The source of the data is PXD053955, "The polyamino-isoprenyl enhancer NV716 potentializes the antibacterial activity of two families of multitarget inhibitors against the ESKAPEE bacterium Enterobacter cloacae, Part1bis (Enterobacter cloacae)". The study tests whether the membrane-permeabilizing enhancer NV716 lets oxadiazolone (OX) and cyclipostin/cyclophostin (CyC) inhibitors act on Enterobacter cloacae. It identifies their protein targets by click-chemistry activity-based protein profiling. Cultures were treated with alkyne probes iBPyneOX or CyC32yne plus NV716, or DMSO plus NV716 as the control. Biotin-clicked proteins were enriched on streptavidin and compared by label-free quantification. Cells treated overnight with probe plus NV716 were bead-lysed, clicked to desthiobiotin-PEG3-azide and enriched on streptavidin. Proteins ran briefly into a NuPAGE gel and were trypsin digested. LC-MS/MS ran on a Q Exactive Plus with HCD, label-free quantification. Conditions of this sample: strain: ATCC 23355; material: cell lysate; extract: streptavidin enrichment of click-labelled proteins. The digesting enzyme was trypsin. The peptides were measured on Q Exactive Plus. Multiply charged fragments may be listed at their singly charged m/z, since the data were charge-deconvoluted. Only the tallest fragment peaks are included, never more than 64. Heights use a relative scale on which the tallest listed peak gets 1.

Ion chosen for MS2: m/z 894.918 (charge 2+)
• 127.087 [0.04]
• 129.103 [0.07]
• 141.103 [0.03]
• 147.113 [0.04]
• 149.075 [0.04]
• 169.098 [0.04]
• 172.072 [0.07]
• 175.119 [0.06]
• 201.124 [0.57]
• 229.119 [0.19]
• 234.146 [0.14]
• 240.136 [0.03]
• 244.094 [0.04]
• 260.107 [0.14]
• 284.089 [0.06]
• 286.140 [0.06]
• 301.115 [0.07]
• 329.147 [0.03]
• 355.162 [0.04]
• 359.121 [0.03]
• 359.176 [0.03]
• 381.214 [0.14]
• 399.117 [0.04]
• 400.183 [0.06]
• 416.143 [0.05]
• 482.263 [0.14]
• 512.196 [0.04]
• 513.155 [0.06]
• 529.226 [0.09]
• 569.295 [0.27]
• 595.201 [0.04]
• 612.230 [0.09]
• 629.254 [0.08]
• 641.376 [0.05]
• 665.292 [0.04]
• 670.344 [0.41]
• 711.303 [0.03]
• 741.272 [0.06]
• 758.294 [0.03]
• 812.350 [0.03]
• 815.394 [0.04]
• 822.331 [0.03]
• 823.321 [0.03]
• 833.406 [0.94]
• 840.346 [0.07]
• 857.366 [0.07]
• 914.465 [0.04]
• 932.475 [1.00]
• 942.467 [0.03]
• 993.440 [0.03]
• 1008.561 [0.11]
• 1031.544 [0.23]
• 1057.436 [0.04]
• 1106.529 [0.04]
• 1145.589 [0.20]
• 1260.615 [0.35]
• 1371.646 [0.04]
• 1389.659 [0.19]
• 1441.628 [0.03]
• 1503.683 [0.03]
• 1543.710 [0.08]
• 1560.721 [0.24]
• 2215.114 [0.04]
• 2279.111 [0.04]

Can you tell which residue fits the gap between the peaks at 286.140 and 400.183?
The residue mass of asparagine (N) is 114.043, which matches the gap of 114.043.

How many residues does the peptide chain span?
The peptide has 16 residues.

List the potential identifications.
- DIGNEDNVVYTSTFSK, probability 0.99

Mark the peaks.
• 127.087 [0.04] ?
• 129.103 [0.07] y(1)-H2O
• 141.103 [0.03] ?
• 147.113 [0.04] y(1)
• 149.075 [0.04] ?
• 169.098 [0.04] ?
• 172.072 [0.07] int(GN)
• 175.119 [0.06] ?
• 201.124 [0.57] a(2)
• 229.119 [0.19] b(2)
• 234.146 [0.14] y(2)
• 240.136 [0.03] ?
• 244.094 [0.04] int(NE)
• 260.107 [0.14] ?
• 284.089 [0.06] ?
• 286.140 [0.06] b(3)
• 301.115 [0.07] int(GNE)
• 329.147 [0.03] int(DNV)
• 355.162 [0.04] ?
• 359.121 [0.03] int(NED)
• 359.176 [0.03] ?
• 381.214 [0.14] y(3)
• 399.117 [0.04] ?
• 400.183 [0.06] b(4)
• 416.143 [0.05] int(GNED)
• 482.263 [0.14] y(4)
• 512.196 [0.04] b(5)-NH3
• 513.155 [0.06] ?
• 529.226 [0.09] b(5)
• 569.295 [0.27] y(5)
• 595.201 [0.04] ?
• 612.230 [0.09] ?
• 629.254 [0.08] ?
• 641.376 [0.05] ?
• 665.292 [0.04] ?
• 670.344 [0.41] y(6)
• 711.303 [0.03] ?
• 741.272 [0.06] b(7)-NH3
• 758.294 [0.03] b(7)
• 812.350 [0.03] ?
• 815.394 [0.04] y(7)-H2O
• 822.331 [0.03] ?
• 823.321 [0.03] ?
• 833.406 [0.94] y(7)
• 840.346 [0.07] b(8)-NH3
• 857.366 [0.07] b(8)
• 914.465 [0.04] y(8)-H2O
• 932.475 [1.00] y(8)
• 942.467 [0.03] ?
• 993.440 [0.03] ?
• 1008.561 [0.11] ?
• 1031.544 [0.23] y(9)
• 1057.436 [0.04] ?
• 1106.529 [0.04] ?
• 1145.589 [0.20] y(10)
• 1260.615 [0.35] y(11)
• 1371.646 [0.04] y(12)-H2O
• 1389.659 [0.19] y(12)
• 1441.628 [0.03] ?
• 1503.683 [0.03] ?
• 1543.710 [0.08] ?
• 1560.721 [0.24] y(14)
• 2215.114 [0.04] ?
• 2279.111 [0.04] ?

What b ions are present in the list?
b2, b3, b4, b5, b7 and b8.